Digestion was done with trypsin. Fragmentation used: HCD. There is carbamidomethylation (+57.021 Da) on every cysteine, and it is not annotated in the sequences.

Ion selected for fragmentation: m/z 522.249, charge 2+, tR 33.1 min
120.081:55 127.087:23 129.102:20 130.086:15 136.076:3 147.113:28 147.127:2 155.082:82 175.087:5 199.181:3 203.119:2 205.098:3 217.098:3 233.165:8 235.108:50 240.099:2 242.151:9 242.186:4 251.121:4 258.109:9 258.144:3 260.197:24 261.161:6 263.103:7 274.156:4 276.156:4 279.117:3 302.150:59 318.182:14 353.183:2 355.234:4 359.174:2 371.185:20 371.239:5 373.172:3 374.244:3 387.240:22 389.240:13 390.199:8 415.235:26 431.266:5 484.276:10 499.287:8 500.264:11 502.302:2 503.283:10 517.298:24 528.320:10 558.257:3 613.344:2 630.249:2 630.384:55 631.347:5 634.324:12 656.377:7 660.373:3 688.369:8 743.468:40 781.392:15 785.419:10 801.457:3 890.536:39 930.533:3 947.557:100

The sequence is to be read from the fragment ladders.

Precursor m/z 522.249 at 2+ works out to 1042.483 Da neutral mass.

y ladder from the C-terminus, baseline water + proton = 19.018:
y1 147.113: +128.095 = K
y2 276.156: +129.043 = E
y3 390.199: +114.043 = N
y4 503.283: +113.084 = L/I
y5 634.324: +131.041 = M
y6 781.392: +147.068 = F
Going from the last y ion to the whole peptide (MH+): 262.10 = perhaps D + F, or M + M (order unknown)

Putting the steps together: (262.10 Da)FMLNEK. This is not a full sequence. L is written for L/I.

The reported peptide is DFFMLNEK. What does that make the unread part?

- DF: calculated 262.095, observed 262.10
The peptide's calculated mass is 1042.479 Da.

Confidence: 0.99
Peaks accounted for:
F immonium: 120.081
y1-H2O+: 129.102
y1-NH3+: 130.086
y1+: 147.113
a2+: 235.108
y2-H2O+: 258.144
b2+: 263.103
y2+: 276.156
int(MLN): 359.174
y3-NH3+: 373.172
y3+: 390.199
y4+: 503.283
y5+: 634.324
y6+: 781.392